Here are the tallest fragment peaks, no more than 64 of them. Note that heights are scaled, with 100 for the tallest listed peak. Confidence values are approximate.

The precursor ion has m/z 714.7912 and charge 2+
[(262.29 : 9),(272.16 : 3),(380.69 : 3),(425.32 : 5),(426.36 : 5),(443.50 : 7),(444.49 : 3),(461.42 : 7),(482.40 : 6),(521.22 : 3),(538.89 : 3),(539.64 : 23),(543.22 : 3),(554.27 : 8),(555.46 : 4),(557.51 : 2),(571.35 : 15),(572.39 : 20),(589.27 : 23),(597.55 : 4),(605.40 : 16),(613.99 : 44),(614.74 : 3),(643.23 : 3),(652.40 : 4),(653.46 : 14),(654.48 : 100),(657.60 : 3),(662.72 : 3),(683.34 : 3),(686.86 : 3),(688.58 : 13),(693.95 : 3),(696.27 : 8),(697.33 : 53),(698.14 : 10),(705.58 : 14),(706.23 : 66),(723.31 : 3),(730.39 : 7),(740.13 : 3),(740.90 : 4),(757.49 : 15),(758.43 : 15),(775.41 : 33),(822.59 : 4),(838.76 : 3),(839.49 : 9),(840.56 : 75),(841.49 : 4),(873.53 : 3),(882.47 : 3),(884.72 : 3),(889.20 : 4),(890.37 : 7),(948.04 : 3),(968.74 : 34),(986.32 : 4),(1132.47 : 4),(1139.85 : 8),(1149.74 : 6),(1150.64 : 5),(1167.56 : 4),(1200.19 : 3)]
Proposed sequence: SDSGNQWN(deam)GGYSR - 0.99
Mass error: -1.6 ppm
Cleavages seen: 9 of 12
Observed mass: 1427.568 Da
Residues whose order the peaks leave open: S1-D2, G4-N5, S12-R13
Ions assigned:
y3: 425.32
y4: 482.40
y5: 539.64
y6: 654.48
y7: 840.56
y8: 968.74
y10: 1139.85
y11++: 613.99
b5: 461.42
b6: 589.27
b7: 775.41
b8: 890.37
b11: 1167.56
y7-H2O: 822.59
b3-H2O: 272.16
b6-H2O: 571.35
b6-NH3: 572.39
b7-H2O: 757.49
b7-NH3: 758.43
b8-NH3: 873.53
b11-H2O: 1149.74
y2 or a3: 262.29
precursor-H2O++: 706.23
y7 isotope: 841.49

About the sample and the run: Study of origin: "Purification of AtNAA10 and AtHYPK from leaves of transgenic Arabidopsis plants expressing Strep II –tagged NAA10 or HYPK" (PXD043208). Species sampled: Arabidopsis thaliana. Recorded for this sample: material: leaf; time: 6 weeks after germination; medium: soil, short-day; extract: Strep-Tactin XT affinity pull-down eluate. The proteins had been digested by trypsin. Mass spectrometer: Q Exactive HF. Fragmentation method: CID. Expect fragment mass errors of up to 0.5 m/z.